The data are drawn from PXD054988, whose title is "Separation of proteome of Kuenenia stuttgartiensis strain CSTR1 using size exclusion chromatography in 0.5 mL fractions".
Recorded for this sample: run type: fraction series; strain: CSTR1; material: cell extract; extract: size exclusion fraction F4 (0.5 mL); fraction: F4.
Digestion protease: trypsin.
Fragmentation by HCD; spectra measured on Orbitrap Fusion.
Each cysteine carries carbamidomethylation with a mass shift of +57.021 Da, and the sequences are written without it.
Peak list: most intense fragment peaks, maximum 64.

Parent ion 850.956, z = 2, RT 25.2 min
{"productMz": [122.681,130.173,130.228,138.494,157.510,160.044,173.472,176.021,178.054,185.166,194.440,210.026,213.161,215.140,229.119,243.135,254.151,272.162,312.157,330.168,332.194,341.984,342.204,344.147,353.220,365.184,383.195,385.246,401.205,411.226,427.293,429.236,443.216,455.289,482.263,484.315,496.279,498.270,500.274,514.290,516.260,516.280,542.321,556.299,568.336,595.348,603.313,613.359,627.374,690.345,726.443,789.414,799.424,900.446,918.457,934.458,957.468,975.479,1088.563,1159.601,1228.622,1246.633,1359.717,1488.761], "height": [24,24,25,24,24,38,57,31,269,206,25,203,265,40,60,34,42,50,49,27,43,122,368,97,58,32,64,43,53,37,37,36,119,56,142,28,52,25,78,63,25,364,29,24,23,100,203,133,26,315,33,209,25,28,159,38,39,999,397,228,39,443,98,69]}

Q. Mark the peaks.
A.
y11+	975.479
y14+	1246.633
y12+	1088.563
b3+	342.204
y6+	516.280
y8+	690.345
b2+	213.161
y13+	1159.601
y9+	789.414
a2+	185.166
y7+	603.313
y10+	918.457
b6+	613.359
b6-H2O+	595.348
y15+	1359.717
y16+	1488.761
int VE	229.119
b4+	455.289
int EISA	401.205
int ISA	272.162
int EIS-H2O	312.157
y4+	332.194
int ISAL	385.246
int ISA-H2O	254.151
int EI-CO	215.140
y14-H2O+	1228.622
y11-H2O+	957.468
a4+	427.293
int VEIS	429.236
int EI	243.135
b7+	726.443
b5+	542.321
y10-H2O+	900.446
int EIS	330.168
y6-H2O+	498.270

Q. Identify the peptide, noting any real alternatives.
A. {"LVEISALGEVSSPSGGAK": "99%"}

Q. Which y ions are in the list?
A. y4, y6, y7, y8, y9, y10, y11, y12, y13, y14, y15 and y16.